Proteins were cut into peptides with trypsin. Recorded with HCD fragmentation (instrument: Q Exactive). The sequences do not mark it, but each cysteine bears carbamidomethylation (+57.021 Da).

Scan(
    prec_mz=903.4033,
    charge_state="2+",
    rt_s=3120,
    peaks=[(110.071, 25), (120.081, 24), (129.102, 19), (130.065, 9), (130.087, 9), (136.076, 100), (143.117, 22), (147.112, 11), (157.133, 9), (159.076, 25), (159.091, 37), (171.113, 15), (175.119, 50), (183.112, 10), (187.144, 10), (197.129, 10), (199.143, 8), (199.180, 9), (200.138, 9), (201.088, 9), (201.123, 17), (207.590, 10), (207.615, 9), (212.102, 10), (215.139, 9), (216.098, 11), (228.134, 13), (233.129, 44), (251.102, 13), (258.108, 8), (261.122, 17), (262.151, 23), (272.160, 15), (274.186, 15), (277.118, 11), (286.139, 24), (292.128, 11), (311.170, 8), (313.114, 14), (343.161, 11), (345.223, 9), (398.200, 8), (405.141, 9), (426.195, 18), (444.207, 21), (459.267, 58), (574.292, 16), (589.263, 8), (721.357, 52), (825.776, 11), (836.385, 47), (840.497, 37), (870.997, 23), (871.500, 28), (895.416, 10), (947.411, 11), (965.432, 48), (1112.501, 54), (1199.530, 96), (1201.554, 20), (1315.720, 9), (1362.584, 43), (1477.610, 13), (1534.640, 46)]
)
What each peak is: 120.081 [immonium F], 136.076 [immonium Y], 143.117 [internal GI-28], 159.076 [b2], 171.113 [internal GI], 175.119 [y1], 228.134 [internal GIG], 251.102 [internal YS], 272.160 [b3], 274.186 [y2], 277.118 [internal FE], 286.139 [internal IGD], 311.170 [b4-18], 343.161 [internal GIGD], 345.223 [y3], 426.195 [b5-18], 444.207 [b5], 459.267 [y4], 574.292 [y5], 589.263 [b6-18], 721.357 [y6], 836.385 [y7], 947.411 [y8-18], 965.432 [y8], 1112.501 [y9], 1199.530 [y10], 1362.584 [y11], 1477.610 [y12], 1534.640 [y13]
Shortlist:
1. TGIGDYSFEDFDNAVR [0.99]
PTMs: none | Theoretical neutral mass: 1804.7904 Da | Precursor mass error: +0.9 ppm | Order not fixed by the main ion series: T1-G2